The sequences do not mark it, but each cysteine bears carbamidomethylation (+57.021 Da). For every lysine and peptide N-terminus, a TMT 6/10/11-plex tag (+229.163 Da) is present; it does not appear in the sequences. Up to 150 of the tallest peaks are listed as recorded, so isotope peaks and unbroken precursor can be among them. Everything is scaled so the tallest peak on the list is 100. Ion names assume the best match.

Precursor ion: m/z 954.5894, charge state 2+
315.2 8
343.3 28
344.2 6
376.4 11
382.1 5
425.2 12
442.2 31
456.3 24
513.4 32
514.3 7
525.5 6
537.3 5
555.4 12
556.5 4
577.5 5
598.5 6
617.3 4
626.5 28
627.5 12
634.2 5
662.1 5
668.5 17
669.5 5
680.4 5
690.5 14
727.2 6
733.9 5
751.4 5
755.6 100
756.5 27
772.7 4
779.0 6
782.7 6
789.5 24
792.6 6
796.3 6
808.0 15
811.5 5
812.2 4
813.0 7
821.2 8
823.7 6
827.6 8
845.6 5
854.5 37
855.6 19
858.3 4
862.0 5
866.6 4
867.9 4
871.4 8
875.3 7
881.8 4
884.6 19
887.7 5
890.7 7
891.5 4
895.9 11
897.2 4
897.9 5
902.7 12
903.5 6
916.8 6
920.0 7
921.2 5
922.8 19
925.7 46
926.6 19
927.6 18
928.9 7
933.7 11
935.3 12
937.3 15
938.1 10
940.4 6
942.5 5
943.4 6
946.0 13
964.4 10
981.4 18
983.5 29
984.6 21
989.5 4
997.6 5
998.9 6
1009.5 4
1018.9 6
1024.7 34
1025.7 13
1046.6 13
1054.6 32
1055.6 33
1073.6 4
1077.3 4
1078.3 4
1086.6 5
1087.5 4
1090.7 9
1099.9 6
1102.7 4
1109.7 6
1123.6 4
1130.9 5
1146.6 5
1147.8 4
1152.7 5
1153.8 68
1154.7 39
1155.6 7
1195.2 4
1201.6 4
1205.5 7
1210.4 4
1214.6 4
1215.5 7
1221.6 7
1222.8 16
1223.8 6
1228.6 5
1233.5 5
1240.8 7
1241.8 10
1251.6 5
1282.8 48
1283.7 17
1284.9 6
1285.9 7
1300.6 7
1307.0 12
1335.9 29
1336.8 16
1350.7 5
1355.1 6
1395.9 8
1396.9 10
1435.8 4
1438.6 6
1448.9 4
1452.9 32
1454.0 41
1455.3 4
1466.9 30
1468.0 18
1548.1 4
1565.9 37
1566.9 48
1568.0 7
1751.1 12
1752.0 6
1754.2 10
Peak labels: a1 (315.2), b1 (343.3), y4-17 (425.2), y4 (442.2), b2 (456.3), b3 (513.4), b3 isotope (514.3), y5 (555.4), y5 isotope (556.5), a4 (598.5), b4 (626.5), b4 isotope (627.5), y6 (668.5), y6 isotope (669.5), y7 or b5 (755.6), b6 (854.5), b6 isotope (855.6), y8-18 (866.6), y8 (884.6), b7 (925.7), b7 isotope (926.6), y9 (983.5), y9 isotope (984.6), b8 (1024.7), b8 isotope (1025.7), y10 (1054.6), y11 (1153.8), y11 isotope (1154.7), b10-18 (1222.8), b10-18 isotope (1223.8), b10 (1240.8), y12 (1282.8), y12 isotope (1283.7), b11-18 (1335.9), b11-18 isotope (1336.8), y13 (1395.9), y14-17 (1435.8), b12-18 (1448.9), y14 (1452.9), b12 (1466.9), b12 isotope (1468.0), y15 (1565.9)
Candidates:
* ILGIEVAVESLLPGIR, 0.99
Chemical formula: C85[13C]4H155N20[15N]O24
Theoretical neutral mass: 1907.1658 Da
Precursor error: -0.8 ppm
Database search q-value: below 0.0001
Protein match: Junctional cadherin 5-associated protein (JCAD, Q9P266)
Stretches of unproven order: E9-S10, P13-R16

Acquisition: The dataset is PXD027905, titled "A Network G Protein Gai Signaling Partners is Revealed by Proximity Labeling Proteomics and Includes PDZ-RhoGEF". The biological material was derived from Homo sapiens. Protease: trypsin. Data were collected with CID fragmentation on Orbitrap Fusion. Expect fragment mass errors of up to 0.5 m/z.